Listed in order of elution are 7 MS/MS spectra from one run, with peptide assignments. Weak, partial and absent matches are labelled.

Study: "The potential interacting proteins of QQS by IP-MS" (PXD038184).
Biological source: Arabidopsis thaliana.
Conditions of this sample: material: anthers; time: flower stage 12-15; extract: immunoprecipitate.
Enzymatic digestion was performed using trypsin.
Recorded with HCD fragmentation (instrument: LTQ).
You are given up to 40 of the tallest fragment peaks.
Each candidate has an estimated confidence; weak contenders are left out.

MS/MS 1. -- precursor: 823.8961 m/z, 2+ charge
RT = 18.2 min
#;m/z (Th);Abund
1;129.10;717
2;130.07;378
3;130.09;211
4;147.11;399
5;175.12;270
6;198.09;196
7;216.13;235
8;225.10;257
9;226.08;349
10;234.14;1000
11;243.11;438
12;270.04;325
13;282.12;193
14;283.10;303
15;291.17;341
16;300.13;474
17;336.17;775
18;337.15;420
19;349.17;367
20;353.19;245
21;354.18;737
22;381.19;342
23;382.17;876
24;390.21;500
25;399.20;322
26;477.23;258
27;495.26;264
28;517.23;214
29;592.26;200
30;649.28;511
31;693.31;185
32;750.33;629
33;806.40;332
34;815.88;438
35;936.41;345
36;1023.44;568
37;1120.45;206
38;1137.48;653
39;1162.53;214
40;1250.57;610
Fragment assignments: 175.12 is y1 +R; 1162.53 is y10; 129.10 is a1; 216.13 is a2
Likeliest peptide: [+57.0215]-VSAAVDGDELTVEER - doubtful / PEC[+57.0215]LVELRM[+15.9949]MHSK selected as M+1 - doubtful
Measured neutral mass: 1645.778 Da

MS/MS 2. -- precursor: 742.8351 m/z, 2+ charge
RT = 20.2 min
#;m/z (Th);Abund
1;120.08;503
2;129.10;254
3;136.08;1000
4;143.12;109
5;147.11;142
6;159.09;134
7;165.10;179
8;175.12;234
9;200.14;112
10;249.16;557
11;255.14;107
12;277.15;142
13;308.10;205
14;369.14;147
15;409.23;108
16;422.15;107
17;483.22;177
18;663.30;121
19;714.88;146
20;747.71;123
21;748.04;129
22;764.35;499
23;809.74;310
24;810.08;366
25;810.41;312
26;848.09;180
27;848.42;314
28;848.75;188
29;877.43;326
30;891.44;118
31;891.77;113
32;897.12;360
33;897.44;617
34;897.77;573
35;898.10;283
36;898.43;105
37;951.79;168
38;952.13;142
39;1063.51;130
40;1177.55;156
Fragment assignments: 175.12 is y1 +R; 663.30 is y5; 764.35 is y6 +T; 877.43 is y7 +I; 1063.51 is y8 +W; 1177.55 is y9 +N; 308.10 is b2 +FC[+57.0215]; 422.15 is b3 +N; 120.08 is imm F; 159.09 is imm W
Likeliest peptide: FC[+57.0215]NWITSTE[+57.0215]NR - leaning
Measured neutral mass: 1483.656 Da

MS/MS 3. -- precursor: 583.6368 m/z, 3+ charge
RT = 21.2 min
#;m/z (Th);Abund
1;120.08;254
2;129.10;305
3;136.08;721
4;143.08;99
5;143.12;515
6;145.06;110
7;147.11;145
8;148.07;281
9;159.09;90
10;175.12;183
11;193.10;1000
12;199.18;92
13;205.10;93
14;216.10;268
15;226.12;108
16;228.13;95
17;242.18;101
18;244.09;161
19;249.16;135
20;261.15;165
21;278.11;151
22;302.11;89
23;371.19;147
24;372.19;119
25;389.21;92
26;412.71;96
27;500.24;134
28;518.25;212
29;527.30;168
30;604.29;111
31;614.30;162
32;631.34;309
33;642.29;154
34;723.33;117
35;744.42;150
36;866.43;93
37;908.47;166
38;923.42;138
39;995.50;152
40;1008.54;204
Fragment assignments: 147.11 is y1 +K; 261.15 is y2 +N; 389.21 is y3 +Q; 518.25 is y4 +E; 631.34 is y5 +I; 744.42 is y6 +L; 1008.54 is y8 +TY; 278.11 is b2 +[+57.0215]-YG; 642.29 is b5 +LNH; 371.19 is b6++ +V; 129.10 is y1-H2O; 372.19 is y3-NH3; 500.24 is y4-H2O; 614.30 is y5-NH3; 412.71 is b7-H2O++; 193.10 is a1; 228.13 is internal LN; 136.08 is imm Y
Likeliest peptide: [+57.0215]-YGLNHVTYLIEQNK - leaning
Measured neutral mass: 1747.889 Da

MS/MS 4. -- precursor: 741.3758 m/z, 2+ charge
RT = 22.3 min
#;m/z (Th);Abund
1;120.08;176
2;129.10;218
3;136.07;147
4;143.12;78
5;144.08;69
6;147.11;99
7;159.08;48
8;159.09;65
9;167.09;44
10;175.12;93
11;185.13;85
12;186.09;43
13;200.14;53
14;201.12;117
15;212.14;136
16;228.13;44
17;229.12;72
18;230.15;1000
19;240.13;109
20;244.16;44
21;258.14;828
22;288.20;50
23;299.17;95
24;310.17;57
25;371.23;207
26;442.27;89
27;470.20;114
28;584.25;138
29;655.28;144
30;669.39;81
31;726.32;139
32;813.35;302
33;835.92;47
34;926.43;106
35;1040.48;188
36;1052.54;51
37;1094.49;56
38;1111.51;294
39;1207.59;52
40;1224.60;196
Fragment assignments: 147.11 is y1 +K; 310.17 is y2 +Y; 470.20 is y3 +C[+57.0215]; 584.25 is y4 +N; 655.28 is y5 +A; 726.32 is y6 +A; 813.35 is y7 +S; 926.43 is y8 +L; 1040.48 is y9 +N; 1111.51 is y10 +A; 1224.60 is y11 +I; 258.14 is b2 +[+57.0215]-SL; 371.23 is b3 +I; 442.27 is b4 +A; 669.39 is b6 +NL; 129.10 is y1-H2O; 1094.49 is y10-NH3; 240.13 is b2-H2O; 230.15 is a2; 159.08 is internal SA; 185.13 is internal IA; 186.09 is internal AN; 200.14 is internal NL-CO; 201.12 is internal LS; 228.13 is internal NL; 299.17 is internal IAN; 136.07 is imm Y
Likeliest peptide: [+57.0215]-SLIANLSAANC[+57.0215]YK - leaning
Measured neutral mass: 1480.737 Da

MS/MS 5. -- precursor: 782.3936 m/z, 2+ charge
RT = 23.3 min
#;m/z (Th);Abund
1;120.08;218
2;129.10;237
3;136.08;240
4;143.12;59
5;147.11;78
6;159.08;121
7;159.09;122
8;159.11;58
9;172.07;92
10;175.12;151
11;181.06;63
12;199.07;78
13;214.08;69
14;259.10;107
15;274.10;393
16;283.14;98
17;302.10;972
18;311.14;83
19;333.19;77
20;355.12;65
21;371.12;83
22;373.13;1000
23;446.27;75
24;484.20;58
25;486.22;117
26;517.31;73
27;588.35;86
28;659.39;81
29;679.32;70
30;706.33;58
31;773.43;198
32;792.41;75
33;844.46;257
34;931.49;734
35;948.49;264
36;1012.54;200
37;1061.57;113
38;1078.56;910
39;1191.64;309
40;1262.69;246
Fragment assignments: 175.12 is y1 +R; 333.19 is y3 +AS; 446.27 is y4 +L; 517.31 is y5 +A; 588.35 is y6 +A; 659.39 is y7 +A; 773.43 is y8 +N; 844.46 is y9 +A; 931.49 is y10 +S; 1078.56 is y11 +F; 1191.64 is y12 +L; 1262.69 is y13 +A; 302.10 is b2 +D[+57.0215]E; 373.13 is b3 +A; 486.22 is b4 +L; 355.12 is b3-H2O; 274.10 is a2; 159.08 is internal SA; 120.08 is imm F
Likeliest peptide: D[+57.0215]EALFSANAAALASR - doubtful / [+57.0215]-DEALFSANAAALASR - doubtful / DE[+57.0215]ALFSANAAALASR - doubtful
Measured neutral mass: 1562.773 Da

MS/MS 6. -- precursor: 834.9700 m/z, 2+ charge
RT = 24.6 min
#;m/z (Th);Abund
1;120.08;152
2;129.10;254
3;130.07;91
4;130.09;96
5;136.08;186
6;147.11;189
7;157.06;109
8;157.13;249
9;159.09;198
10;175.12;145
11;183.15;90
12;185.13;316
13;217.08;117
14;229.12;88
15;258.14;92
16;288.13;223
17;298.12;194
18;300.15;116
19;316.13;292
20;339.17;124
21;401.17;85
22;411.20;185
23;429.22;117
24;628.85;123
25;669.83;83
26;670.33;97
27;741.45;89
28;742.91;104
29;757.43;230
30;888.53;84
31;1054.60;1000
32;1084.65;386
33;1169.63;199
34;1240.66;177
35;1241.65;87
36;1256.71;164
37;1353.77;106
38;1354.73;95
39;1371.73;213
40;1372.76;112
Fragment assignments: 147.11 is y1 +K; 741.45 is y6; 888.53 is y7 +F; 1084.65 is y9 +PV; 1256.71 is y10 +D[+57.0215]; 628.85 is y10++; 1371.73 is y11 +D; 742.91 is y12++ +L; 185.13 is b2 +AL; 129.10 is y1-H2O; 130.09 is y1-NH3; 258.14 is y2-H2O; 157.13 is a2; 401.17 is internal LDD[+57.0215]; 120.08 is imm F
Likeliest peptide: ALLDD[+57.0215]PVFRPLVEK - fairly confident
Measured neutral mass: 1667.925 Da

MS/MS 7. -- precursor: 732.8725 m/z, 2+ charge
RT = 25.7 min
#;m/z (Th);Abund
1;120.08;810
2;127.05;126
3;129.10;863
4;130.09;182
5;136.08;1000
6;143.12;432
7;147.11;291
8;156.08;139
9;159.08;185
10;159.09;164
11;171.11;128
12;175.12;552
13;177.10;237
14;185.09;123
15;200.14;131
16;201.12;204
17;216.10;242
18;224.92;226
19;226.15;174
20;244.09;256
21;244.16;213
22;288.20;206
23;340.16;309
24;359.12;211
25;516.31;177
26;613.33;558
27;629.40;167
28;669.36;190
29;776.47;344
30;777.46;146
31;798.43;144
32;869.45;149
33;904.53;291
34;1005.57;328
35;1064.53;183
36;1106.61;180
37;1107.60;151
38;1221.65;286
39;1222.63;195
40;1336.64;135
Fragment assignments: 175.12 is y1 +R; 288.20 is y2 +I; 516.31 is y4 +EV; 629.40 is y5 +L; 776.47 is y6 +F; 904.53 is y7 +Q; 1005.57 is y8 +T; 1106.61 is y9 +T; 1221.65 is y10 +D; 244.09 is b2 +[+57.0215]-AD; 359.12 is b3 +D; 216.10 is a2; 120.08 is imm F
Likeliest peptide: [+57.0215]-ADDTTQFLEVIR - tentative / AD[+57.0215]DTTQFLEVIR - doubtful
Measured neutral mass: 1463.730 Da